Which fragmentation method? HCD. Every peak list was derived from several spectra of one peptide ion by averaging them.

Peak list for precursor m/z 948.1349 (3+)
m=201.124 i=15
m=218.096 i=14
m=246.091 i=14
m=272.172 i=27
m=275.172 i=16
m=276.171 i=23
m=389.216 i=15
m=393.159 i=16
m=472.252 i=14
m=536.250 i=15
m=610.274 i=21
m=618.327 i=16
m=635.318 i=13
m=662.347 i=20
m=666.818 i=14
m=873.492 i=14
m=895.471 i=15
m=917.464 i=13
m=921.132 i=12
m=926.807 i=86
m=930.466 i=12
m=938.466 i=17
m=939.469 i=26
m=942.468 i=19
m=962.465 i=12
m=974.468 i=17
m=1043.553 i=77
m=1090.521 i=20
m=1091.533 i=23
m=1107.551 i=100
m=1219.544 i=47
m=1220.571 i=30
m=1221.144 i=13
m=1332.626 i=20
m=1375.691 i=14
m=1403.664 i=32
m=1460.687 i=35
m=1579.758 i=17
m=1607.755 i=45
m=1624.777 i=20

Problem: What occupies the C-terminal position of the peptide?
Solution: The residue is lysine (K).

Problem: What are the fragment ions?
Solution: 275.172 [y3+ +GAK], 389.216 [y4+ +N], 536.250 [y5+ +M[+15.9949]], 635.318 [y6+ +V], 895.471 [y8+ +FI], 1107.551 [y10+ +PD], 618.327 [y11++ +K], 246.091 [b2+ +NM], 393.159 [b3+ +F], 662.347 [b5+ +IR], 1219.544 [b10+], 610.274 [b10++], 1332.626 [b11+ +L], 666.818 [b11++], 1403.664 [b12+ +A], 1460.687 [b13+ +G], 1607.755 [b14+ +F], 974.468 [b17++ +KPD], 201.124 [y2-NH3+], 472.252 [y5-CH4SO+], 1043.553 [y10-CH4SO+], 218.096 [a2+], 1579.758 [a14+], 926.807 [prec-CH4SO+++], 942.468 [prec-NH3+++], 276.171 [internal-FK]

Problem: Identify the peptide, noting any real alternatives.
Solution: NMFIRPSDEELAGFKPDFIVM[+15.9949]NGAK
Probability correct: 0.99
Other possibilities: n/a

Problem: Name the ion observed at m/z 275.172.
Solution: Peak m/z 275.172 -> y3+: the last 3 residues (GAK), charge 1+.

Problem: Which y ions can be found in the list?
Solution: y3, y4, y5, y6, y8, y10 and y11.

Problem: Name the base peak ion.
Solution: The peak at m/z 1107.551 is assigned to y10+, which represents the last 10 residues (PDFIVMNGAK), charge 1+.